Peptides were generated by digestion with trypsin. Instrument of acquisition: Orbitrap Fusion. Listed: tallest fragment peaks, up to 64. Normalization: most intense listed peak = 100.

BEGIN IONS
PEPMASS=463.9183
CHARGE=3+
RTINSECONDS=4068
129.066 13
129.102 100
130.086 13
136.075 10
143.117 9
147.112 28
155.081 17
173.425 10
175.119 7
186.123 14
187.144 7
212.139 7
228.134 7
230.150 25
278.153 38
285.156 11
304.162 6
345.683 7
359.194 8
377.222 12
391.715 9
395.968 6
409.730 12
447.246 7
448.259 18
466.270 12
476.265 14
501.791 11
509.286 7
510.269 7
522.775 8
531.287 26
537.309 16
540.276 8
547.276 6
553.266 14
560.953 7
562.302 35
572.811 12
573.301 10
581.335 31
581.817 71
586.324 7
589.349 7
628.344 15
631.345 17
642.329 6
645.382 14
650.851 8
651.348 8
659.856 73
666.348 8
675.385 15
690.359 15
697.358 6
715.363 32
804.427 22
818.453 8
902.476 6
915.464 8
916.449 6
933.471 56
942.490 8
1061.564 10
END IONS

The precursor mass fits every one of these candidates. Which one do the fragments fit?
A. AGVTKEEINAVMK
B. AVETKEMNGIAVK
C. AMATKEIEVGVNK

(A)
Matched fragment ions of the b and y series: 18 for A, 2 for B and 2 for C.

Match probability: 0.99
Ions assigned:
147.112	y1
278.153	y2
377.222	y3
448.259	y4
562.302	y5
675.385	y6
804.427	y7
933.471	y8
1061.564	y9
531.287	y9 2+
581.817	y10 2+
631.345	y11 2+
659.856	y12 2+
129.066	b2
228.134	b3
586.324	b6
715.363	b7
942.490	b9
129.102	y1-H2O
130.086	y1-NH3
915.464	y8-H2O
916.449	y8-NH3
522.775	y9-NH3 2+
572.811	y10-H2O 2+
573.301	y10-NH3 2+
650.851	y12-H2O 2+
651.348	y12-NH3 2+
697.358	b7-H2O
212.139	int(TK-H2O)
230.150	int(TK)
285.156	int(NAV)
359.194	int(TKE)